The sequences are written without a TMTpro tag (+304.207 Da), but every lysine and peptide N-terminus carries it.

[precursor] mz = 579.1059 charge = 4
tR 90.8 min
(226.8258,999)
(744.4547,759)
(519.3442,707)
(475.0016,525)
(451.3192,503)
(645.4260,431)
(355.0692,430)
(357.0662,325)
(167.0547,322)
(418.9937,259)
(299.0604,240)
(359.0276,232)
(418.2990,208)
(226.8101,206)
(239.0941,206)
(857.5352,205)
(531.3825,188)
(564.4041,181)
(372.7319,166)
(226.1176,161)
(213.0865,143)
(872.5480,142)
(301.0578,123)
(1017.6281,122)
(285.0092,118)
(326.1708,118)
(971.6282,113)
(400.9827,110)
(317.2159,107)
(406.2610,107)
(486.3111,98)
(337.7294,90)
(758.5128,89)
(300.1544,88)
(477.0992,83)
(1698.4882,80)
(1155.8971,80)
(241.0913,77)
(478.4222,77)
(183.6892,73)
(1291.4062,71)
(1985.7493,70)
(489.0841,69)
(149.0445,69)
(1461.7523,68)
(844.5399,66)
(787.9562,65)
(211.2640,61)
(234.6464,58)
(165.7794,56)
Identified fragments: 418.2990 = b1, 451.3192 = y1, 531.3825 = b2, 564.4041 = y2, 645.4260 = b3, 758.5128 = b4, 872.5480 = b5, 971.6282 = b6, 1017.6281 = y6
Call: ILNINVPDLPLDQIK
Certainty: 0.99
Could also be: none
Molecular formula: C94[13C]14H183N21[15N]4O29 | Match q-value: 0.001

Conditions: The proteins were cleaved with trypsin. Instrument: Orbitrap Fusion Lumos.